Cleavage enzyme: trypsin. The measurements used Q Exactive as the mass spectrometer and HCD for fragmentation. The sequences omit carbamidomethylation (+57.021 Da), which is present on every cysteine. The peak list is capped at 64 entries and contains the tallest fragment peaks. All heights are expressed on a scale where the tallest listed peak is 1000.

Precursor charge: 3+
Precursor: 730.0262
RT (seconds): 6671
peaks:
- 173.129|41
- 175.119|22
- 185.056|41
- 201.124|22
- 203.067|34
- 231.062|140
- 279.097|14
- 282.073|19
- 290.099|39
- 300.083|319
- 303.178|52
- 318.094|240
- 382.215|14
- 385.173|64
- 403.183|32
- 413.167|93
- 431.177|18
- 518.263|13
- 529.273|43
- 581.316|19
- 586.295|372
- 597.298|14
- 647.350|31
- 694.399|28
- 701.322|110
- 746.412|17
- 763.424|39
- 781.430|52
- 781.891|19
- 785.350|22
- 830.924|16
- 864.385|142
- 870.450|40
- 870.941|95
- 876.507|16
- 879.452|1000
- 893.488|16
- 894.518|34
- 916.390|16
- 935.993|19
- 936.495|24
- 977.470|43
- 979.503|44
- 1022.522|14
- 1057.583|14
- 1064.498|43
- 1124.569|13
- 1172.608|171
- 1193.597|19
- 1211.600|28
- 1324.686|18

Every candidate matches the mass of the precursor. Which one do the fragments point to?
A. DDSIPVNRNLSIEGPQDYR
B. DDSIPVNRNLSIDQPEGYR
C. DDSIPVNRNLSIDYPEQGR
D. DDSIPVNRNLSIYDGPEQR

Candidate D. Matched b and y ions by option: 14 for A, 14 for B, 15 for C and 18 for D.

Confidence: 99%
Assigned peaks: internal-SI-CO 173.129; y1 175.119; internal-SI 201.124; a2 203.067; b2 231.062; internal-YD 279.097; a3 290.099; b3-H2O 300.083; y2 303.178; b3 318.094; a4 403.183; b4-H2O 413.167; b4 431.177; y4 529.273; internal-PVNRN 581.316; y5 586.295; b11-H2O^2 597.298; internal-PVNRNL 694.399; y6 701.322; y14^2 830.924; y7 864.385; y15-H2O^2 870.450; y15-NH3^2 870.941; y15^2 879.452; y16^2 935.993; y16^2+i 936.495; y8 977.470; y17^2 979.503; y9 1064.498; b10 1124.569; b11-H2O 1193.597; b11 1211.600; b12 1324.686